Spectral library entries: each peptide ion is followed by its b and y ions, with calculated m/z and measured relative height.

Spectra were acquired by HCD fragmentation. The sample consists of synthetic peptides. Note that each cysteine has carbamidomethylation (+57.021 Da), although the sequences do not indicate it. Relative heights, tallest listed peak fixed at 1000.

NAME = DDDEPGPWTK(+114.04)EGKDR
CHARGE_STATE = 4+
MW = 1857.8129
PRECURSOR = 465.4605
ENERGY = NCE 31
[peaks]
159.092 Th, 180 y4+++;
175.119 Th, 220 y1;
231.061 Th, 390 b2;
238.135 Th, 80 y4++;
290.146 Th, 70 y2;
346.088 Th, 300 b3;
410.879 Th, 680 y9+++;
418.241 Th, 40 y3;
423.725 Th, 210 y6++;
429.886 Th, 80 y10+++;
462.237 Th, 1000 y11+++;
474.249 Th, 830 y7++;
475.131 Th, 330 b4;
475.262 Th, 300 y4;
567.289 Th, 780 y8++;
604.305 Th, 260 y5;
615.815 Th, 900 y9++;
629.205 Th, 70 b6;
644.326 Th, 690 y10++;
692.852 Th, 800 y11++;
846.443 Th, 110 y6;
947.490 Th, 180 y7
//

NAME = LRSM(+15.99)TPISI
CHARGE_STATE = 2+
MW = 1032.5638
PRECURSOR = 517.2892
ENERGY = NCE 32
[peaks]
132.102 Th, 370 y1;
219.134 Th, 1000 y2;
252.634 Th, 10 b4++;
270.192 Th, 20 b2;
303.157 Th, 110 b5++;
351.684 Th, 140 b6++;
408.226 Th, 20 b7++;
429.271 Th, 50 y4;
451.742 Th, 120 b8++;
504.260 Th, 70 b4;
605.308 Th, 800 b5;
702.360 Th, 20 b6;
815.444 Th, 890 b7;
902.476 Th, 230 b8
//

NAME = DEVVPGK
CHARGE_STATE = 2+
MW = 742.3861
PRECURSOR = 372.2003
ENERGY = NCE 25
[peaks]
147.113 Th, 60 y1;
204.134 Th, 60 y2;
245.077 Th, 470 b2;
301.187 Th, 1000 y3;
344.145 Th, 110 b3;
400.255 Th, 310 y4;
499.324 Th, 270 y5
//

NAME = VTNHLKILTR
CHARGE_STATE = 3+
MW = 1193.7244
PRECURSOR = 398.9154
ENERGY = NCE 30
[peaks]
175.119 Th, 210 y1;
201.123 Th, 70 b2;
276.167 Th, 130 y2;
315.719 Th, 20 y5++;
389.251 Th, 340 y3;
440.790 Th, 510 y7++;
452.225 Th, 20 b4;
497.811 Th, 280 y8++;
502.335 Th, 360 y4;
548.335 Th, 1000 y9++;
565.309 Th, 60 b5;
630.430 Th, 580 y5;
743.514 Th, 450 y6;
880.573 Th, 90 y7
//